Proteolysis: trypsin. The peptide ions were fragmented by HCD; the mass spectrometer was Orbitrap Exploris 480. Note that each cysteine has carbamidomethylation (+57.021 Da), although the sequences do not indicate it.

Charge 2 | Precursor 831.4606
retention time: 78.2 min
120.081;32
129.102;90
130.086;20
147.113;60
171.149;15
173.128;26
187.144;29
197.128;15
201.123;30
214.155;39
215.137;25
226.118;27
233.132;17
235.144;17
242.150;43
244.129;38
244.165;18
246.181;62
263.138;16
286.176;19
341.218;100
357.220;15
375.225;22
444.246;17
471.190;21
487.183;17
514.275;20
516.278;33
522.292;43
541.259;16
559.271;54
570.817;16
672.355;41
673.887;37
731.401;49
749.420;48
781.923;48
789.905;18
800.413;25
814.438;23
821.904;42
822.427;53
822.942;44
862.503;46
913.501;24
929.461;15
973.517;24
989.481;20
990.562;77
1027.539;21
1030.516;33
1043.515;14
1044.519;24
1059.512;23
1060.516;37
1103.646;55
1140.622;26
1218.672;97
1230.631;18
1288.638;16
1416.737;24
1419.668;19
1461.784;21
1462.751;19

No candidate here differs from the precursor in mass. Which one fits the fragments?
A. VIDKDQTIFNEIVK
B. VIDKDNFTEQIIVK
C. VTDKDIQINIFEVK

Option C.

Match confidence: firm
Peak annotations:
ion	m/z
immonium F	120.081
y1-H2O	129.102
y1-NH3	130.086
y1	147.113
a2	173.128
b2	201.123
internal IQ-CO	214.155
internal IQ	242.150
internal DK	244.129
y2	246.181
internal INI	341.218
y3	375.225
b4	444.246
b9^2+	514.275
y4	522.292
b5-H2O	541.259
b5	559.271
b10^2+	570.817
b6	672.355
y11^2+	673.887
y12^2+	731.401
y6	749.420
y13^2+	781.923
b7	800.413
prec-NH3^2+	822.942
y7	862.503
b8	913.501
y8	990.562
b9	1027.539
y9	1103.646
b10	1140.622
y10	1218.672
b12	1416.737
y12	1461.784
Likely interfering peptide: TIAFSITDGQLPSNAK, charge 2, m/z 831.94; its peaks: b2 215.137, b3 286.176, y5 516.278, y8 814.438, y10 1030.516, y12 1230.631